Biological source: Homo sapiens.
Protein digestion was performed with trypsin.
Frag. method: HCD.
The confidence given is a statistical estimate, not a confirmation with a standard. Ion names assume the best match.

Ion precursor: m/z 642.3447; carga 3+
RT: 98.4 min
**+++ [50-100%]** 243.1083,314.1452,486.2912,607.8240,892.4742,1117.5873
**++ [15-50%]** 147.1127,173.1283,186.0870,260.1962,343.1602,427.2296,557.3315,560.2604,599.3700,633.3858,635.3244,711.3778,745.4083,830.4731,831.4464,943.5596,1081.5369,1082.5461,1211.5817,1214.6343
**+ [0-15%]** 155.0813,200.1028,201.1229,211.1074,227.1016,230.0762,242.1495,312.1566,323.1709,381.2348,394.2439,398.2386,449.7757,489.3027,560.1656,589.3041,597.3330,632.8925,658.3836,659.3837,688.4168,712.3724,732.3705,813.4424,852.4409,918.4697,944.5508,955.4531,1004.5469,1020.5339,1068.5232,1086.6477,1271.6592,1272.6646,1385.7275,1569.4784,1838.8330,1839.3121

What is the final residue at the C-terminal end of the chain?
Lysine, K.

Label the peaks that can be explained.
m/z 147.1127: y1
m/z 260.1962: y2
m/z 486.2912: y4
m/z 557.3315: y5
m/z 745.4083: y7
m/z 892.4742: y8
m/z 1020.5339: y9
m/z 1117.5873: y10
m/z 1214.6343: y11
m/z 607.8240: y11++
m/z 1271.6592: y12
m/z 186.0870: b2
m/z 243.1083: b3
m/z 314.1452: b4
m/z 427.2296: b5
m/z 711.3778: b8
m/z 155.0813: internal GP
m/z 200.1028: internal AGA
m/z 227.1016: internal PE
m/z 242.1495: internal GAL
m/z 323.1709: internal PPQ
m/z 398.2386: internal LLNG
m/z 1272.6646: y12 13C

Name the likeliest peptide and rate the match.
(carb)-AAGALLNGPPQFSTAPEIK 99%

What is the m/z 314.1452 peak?
The peak at m/z 314.1452 is assigned to b4, which represents the first 4 residues (AAGA), charge 1+.